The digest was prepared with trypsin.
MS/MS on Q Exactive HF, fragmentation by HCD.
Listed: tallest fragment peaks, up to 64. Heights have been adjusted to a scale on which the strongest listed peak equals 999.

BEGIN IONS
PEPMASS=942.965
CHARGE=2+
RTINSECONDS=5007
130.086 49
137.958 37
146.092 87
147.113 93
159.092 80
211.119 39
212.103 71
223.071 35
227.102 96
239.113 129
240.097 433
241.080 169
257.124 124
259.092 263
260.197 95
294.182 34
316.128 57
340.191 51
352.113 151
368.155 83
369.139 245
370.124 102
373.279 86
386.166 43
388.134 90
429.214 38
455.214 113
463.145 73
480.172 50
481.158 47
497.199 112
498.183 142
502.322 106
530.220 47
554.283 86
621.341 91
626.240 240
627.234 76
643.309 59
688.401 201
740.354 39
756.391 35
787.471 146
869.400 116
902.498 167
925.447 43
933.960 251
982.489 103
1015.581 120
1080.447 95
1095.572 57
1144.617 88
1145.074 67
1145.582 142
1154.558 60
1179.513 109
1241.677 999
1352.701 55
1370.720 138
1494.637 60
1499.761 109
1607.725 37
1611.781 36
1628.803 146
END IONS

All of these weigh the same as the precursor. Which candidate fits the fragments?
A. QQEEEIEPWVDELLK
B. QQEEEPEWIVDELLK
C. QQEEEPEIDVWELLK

C, QQEEEPEIDVWELLK. Matched fragment ions of the b and y series: 12 for A, 13 for B and 16 for C.

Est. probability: 99%
Annotation: 1241.677: y10, 240.097: b2-NH3, 259.092: int EE, 933.960: parent-H2O++, 369.139: b3-NH3, 626.240: b5-H2O, 688.401: y5, 241.080: int EE-H2O, 902.498: y7, 787.471: y6, 1628.803: y13, 498.183: b4-NH3, 1370.720: y11, 239.113: b2-H2O, 257.124: b2, 1015.581: y8, 455.214: int PEID, 497.199: b4-H2O, 1499.761: y12, 1179.513: b10-H2O, 502.322: y4, 370.124: int EEE-H2O, 227.102: int EP, 1080.447: b9-H2O, 260.197: y2, 147.113: y1, 621.341: y10++, 388.134: int EEE, 1144.617: y9, 373.279: y3, 554.283: int PEIDV, 368.155: b3-H2O, 159.092: W immonium, 1494.637: b12-H2O, 316.128: int WE, 1352.701: y11-H2O, 130.086: y1-NH3, 530.220: int DVWE, 386.166: b3, 429.214: int WEL, 1607.725: b13-H2O, 1611.781: y13-NH3